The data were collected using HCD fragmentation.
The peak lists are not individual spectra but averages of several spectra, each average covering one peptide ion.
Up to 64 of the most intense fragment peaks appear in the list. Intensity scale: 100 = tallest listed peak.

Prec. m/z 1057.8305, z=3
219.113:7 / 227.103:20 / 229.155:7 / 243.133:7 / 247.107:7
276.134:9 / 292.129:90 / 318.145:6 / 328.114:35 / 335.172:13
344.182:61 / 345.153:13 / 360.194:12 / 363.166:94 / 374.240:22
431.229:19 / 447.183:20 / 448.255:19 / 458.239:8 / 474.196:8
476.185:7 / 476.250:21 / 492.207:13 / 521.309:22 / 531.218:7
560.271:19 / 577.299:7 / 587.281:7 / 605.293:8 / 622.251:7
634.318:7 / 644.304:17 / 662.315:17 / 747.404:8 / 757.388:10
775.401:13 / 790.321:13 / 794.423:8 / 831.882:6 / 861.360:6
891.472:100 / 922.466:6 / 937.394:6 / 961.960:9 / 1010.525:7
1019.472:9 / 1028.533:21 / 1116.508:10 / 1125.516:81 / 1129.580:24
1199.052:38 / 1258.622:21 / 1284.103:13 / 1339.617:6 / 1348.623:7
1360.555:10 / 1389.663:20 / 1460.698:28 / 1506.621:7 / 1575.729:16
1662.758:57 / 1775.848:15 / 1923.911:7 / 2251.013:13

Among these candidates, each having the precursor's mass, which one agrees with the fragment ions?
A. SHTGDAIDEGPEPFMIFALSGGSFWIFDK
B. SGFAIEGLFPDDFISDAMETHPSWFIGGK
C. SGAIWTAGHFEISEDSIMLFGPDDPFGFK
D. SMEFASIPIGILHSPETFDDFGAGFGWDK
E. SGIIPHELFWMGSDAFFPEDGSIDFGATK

Select B (SGFAIEGLFPDDFISDAMETHPSWFIGGK).

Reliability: very high, 99%
Fragment matches:
891.472: y8
363.166: b4
292.129: b3
1125.516: y20++
1662.758: y15
1199.052: y21++
328.114: int(PDD)
1460.698: y13
1129.580: y10
521.309: y5
374.240: y4
476.250: b5
1258.622: y11
1028.533: y9
1389.663: y12
448.255: a5
644.304: b7-H2O
662.315: b7
1575.729: y14
1775.848: y16
345.153: b4-H2O
335.172: a4
775.401: b8
1284.103: y23++
757.388: b8-H2O
276.134: int(GFA)
961.960: y17++
1019.472: y18++
605.293: b6
794.423: y7
747.404: a8
458.239: b5-H2O
577.299: a6
1348.623: y24++
587.281: b6-H2O
1010.525: y9-H2O
634.318: a7
219.113: int(FA)
243.133: int(IE)
1339.617: y24-H2O++
831.882: y15++
922.466: b9